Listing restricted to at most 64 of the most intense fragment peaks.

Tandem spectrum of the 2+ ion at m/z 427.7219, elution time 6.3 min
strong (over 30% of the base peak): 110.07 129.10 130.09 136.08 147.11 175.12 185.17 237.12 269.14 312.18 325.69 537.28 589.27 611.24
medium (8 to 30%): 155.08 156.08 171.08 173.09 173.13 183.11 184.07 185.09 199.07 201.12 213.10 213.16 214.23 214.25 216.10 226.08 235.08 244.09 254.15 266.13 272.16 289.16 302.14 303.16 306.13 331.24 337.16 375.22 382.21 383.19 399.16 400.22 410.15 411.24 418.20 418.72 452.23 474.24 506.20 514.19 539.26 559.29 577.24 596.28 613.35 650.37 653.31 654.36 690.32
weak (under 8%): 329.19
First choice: EAADHALK, probability 0.90
Calculated mass: 853.4294 Da | Mass error: -0.2 ppm | Share of listed intensity explained: 23% | Protein match: Laminin subunit alpha-3 (lama3, A0A8M9Q7C5) | Position in protein: 602-609 | Precursor neutral mass: 853.429 Da | Order taken from the database: E1-A2, A3-H5, A6-L7
Matched peaks:
imm H 110.07
y1-H2O 129.10
y1-NH3 130.09
y1 147.11
a2 173.09
y3 331.24
precursor-H2O 2+ 418.72
b5-H2O 506.20
b6-H2O 577.24
y6 654.36
b7-H2O 690.32

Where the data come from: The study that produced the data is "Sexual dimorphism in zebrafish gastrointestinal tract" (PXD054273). In terms of species, the sample is from Danio rerio. The protease here was trypsin. The measurements used Q Exactive HF as the mass spectrometer and HCD for fragmentation.